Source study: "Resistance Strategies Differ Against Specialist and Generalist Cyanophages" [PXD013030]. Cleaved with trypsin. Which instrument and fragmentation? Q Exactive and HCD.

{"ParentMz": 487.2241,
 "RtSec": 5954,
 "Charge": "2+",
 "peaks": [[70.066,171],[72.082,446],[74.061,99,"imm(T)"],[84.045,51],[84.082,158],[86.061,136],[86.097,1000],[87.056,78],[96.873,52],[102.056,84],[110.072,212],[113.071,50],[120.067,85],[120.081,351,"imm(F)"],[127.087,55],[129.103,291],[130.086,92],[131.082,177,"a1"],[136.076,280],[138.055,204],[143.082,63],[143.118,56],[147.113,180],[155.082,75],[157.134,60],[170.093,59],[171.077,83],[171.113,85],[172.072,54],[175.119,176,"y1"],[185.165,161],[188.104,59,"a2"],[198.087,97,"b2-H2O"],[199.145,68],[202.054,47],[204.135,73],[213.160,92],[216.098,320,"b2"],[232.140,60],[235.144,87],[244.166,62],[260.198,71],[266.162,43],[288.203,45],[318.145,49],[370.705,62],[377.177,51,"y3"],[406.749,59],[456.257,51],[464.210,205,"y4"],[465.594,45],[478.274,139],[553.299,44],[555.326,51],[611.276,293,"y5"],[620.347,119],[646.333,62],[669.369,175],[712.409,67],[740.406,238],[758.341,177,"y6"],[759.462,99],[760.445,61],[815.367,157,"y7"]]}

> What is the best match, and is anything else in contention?
[+57.0215]-TGFFSSDR
Reliability: highly likely
Next best: nothing close